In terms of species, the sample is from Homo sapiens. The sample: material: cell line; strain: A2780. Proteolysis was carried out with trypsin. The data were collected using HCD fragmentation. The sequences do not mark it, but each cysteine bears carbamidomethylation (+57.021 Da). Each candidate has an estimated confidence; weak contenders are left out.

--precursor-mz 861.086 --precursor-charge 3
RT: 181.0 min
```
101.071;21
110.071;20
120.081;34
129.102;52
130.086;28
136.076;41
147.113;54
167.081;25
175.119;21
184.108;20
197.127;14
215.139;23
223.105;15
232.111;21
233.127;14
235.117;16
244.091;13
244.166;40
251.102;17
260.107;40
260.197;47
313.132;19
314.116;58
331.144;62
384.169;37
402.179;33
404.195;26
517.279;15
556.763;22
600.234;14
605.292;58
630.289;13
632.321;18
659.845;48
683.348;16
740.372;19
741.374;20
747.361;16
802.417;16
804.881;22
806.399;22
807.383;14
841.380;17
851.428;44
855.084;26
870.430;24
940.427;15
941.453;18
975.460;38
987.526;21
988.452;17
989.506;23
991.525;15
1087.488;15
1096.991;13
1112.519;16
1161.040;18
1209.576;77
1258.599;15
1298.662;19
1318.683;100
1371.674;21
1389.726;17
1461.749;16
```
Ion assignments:
  147.113 y1
  260.197 y2
  632.321 y5
  747.361 y6
  975.460 y8
  1112.519 y9
  556.763 y9++
  1209.576 y10
  605.292 y10++
  870.430 y15++
  806.399 y21+++
  600.234 b5
  841.380 b7
  988.452 b8
  1258.599 b11
  1371.674 b12
  1161.040 b20++
  129.102 y1-H2O
  130.086 y1-NH3
  1087.488 b19-H2O++
  233.127 a2
  855.084 p-NH3+++
  101.071 imm Q
  110.071 imm H
  120.081 imm F
  136.076 imm Y
Interpretation: YPDSHQLFVGNLPHDIDENELK isolated at M+1 (confidence 90%)
PTMs: none; Formula: C115H170N30O38; Bond coverage: 12 of 21; Protein match: Ras GTPase-activating protein-binding protein 2 (G3BP2, Q9UN86); Taxon: Homo sapiens; Neutral mass: 2580.236 Da (M+1 peak)